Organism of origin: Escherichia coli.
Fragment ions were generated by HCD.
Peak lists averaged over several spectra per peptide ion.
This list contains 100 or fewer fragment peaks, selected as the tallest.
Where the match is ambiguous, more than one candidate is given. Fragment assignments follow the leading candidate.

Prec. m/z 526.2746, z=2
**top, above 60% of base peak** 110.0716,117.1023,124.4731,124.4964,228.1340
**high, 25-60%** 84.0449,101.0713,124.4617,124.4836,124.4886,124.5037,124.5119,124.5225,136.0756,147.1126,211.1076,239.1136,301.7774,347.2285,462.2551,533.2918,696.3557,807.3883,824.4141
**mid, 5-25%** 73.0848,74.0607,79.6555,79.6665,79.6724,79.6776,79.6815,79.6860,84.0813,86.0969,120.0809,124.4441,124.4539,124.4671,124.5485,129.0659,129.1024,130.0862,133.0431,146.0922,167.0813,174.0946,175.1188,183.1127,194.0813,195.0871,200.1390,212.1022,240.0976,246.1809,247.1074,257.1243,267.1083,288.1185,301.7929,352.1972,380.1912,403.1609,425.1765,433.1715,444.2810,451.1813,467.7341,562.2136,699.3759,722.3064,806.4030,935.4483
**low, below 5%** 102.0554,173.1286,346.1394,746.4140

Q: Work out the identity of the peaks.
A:
- Imm-T, 74.0607
- Imm-Q-NH3, 84.0449
- Imm-K-NH3, 84.0813
- Imm-Q, 101.0713
- y1-H2O, 129.1024
- y1-NH3, 130.0862
- Imm-Y, 136.0756
- y1, 147.1126
- a2, 200.1390
- b2-NH3, 211.1076
- b2, 228.1340
- y2, 246.1809
- int. ADT, 288.1185
- y3, 347.2285
- int. YADT, 451.1813
- y4, 462.2551
- y8-H2O^2, 467.7341
- y5, 533.2918
- y6, 696.3557
- y7-H2O, 806.4030
- y7-NH3, 807.3883
- y7, 824.4141
- y8-NH3, 935.4483

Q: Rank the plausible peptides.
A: VQQYADTVK (99%)

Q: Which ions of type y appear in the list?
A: y1, y2, y3, y4, y5, y6 and y7.

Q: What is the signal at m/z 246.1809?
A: m/z 246.1809 is due to y2, that is, the last 2 residues (VK), charge 1+.

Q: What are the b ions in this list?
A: b2.